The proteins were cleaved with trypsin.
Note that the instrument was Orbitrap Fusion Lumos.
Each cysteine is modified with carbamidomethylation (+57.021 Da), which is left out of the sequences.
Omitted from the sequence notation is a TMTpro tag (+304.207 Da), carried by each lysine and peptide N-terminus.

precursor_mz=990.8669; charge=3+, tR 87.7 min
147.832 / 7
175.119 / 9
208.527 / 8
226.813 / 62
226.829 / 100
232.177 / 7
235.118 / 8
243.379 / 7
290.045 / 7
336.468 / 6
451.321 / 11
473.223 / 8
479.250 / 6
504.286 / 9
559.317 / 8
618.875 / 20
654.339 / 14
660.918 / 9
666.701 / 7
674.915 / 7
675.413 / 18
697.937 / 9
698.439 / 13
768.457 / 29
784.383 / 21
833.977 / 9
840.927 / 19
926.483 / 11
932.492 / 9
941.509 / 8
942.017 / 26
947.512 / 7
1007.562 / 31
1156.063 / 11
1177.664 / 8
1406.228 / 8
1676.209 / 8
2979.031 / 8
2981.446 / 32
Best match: ERPGVMFADMELIGIPHTIVLGDR
Chance of being right: 0.90
Mass error: -0.1 ppm
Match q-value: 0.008
Measured neutral mass: 2969.579 Da
Matched peaks: 175.119 y1, 504.286 y9^2, 559.317 y5, 654.339 b9^2, 784.383 b11^2, 840.927 b12^2, 1007.562 y9, 1177.664 y11